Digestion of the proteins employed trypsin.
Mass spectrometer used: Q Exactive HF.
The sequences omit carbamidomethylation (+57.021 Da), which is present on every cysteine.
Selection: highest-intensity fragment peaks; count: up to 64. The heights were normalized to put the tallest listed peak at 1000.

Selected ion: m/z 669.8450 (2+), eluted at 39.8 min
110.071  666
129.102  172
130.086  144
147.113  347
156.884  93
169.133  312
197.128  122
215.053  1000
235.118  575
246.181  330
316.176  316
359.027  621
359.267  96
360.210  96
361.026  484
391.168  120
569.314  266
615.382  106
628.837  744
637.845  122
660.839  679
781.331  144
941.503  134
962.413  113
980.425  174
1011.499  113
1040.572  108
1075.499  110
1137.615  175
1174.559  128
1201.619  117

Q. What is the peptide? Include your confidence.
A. HPVENM(+15.99)GAQLVK
Chance of being right: 99%
Lower-ranked matches: none

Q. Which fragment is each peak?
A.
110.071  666 immonium H
129.102  172 y1-H2O
130.086  144 y1-NH3
147.113  347 y1
156.884  93 unknown
169.133  312 PV-CO internal
197.128  122 PV internal
215.053  1000 unknown
235.118  575 b2
246.181  330 y2
316.176  316 b3-H2O
359.027  621 unknown
359.267  96 y3
360.210  96 unknown
361.026  484 unknown
391.168  120 b7^2
569.314  266 unknown
615.382  106 y6
628.837  744 unknown
637.845  122 p-CH4SO^2
660.839  679 p-H2O^2
781.331  144 b7
941.503  134 y9-CH4SO
962.413  113 b9-H2O
980.425  174 b9
1011.499  113 unknown
1040.572  108 y10-CH4SO
1075.499  110 b10-H2O
1137.615  175 unknown
1174.559  128 b11-H2O
1201.619  117 y11

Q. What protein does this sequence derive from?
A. Chaperonin GroEL (groEL, B9L698, Nautilia profundicola), residues 64 to 75.

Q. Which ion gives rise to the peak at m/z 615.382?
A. For m/z 615.382, the assignment is y6: the last 6 residues (GAQLVK), charge 1+.

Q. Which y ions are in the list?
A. y1, y2, y3, y6 and y11.

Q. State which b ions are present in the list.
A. b2, b7 and b9.